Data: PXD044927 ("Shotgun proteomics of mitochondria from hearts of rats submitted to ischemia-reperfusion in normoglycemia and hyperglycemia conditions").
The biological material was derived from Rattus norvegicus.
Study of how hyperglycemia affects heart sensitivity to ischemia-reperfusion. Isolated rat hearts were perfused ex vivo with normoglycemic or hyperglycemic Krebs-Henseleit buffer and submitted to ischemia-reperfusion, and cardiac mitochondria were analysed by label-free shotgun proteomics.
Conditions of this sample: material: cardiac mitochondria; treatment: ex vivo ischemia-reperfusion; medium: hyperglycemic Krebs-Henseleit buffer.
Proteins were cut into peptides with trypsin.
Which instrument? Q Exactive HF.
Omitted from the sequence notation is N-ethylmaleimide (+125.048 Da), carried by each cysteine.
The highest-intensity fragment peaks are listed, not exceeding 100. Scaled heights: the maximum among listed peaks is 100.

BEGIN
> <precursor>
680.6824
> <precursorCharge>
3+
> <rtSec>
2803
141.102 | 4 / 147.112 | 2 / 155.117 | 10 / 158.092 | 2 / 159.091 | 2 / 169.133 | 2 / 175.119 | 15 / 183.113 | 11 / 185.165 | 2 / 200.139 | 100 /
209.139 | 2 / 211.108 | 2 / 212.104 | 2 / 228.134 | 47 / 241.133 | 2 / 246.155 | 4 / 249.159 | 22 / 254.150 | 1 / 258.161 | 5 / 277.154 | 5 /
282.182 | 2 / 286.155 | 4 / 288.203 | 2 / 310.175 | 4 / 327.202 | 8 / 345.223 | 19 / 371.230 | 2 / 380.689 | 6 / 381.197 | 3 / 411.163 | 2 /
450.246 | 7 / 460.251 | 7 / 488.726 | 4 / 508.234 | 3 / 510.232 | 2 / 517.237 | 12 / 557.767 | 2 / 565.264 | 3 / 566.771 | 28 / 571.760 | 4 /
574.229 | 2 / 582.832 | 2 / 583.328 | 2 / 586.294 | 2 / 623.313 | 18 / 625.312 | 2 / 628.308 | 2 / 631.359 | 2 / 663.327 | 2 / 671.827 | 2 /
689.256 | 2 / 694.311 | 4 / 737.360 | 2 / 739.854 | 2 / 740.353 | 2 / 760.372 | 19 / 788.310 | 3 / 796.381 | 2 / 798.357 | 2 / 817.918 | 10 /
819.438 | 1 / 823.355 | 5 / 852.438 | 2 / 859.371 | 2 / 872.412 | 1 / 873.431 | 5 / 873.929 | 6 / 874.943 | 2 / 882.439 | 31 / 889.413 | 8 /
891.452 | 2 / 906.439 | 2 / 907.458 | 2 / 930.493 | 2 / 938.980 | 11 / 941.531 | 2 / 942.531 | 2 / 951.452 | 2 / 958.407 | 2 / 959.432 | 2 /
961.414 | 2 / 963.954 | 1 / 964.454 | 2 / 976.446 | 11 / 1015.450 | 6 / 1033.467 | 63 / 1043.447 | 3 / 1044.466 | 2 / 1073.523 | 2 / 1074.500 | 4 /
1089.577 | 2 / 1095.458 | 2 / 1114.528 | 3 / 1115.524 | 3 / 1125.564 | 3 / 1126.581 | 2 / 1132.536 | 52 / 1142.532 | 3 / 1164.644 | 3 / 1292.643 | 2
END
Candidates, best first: {"YLESVRPLMKEEDFQR": "99%"}
Error: +5.3 ppm
Matched intensity: 18%
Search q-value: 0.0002
From protein: Carnitine O-palmitoyltransferase 1, liver isoform (Cpt1a, P32198)
Organism: Rattus norvegicus
Order taken from the database: S4-M9, E12-D13, F14-Q15
Marked peaks:
y1: 175.119
y3: 450.246
y5: 694.311
y6: 823.355
y7: 951.452
y13^2: 817.918
y14^2: 882.439
y15^2: 938.980
b2: 277.154
b9: 1089.577
y1-NH3: 158.092
y14-H2O^2: 873.431
y14-NH3^2: 873.929
a2: 249.159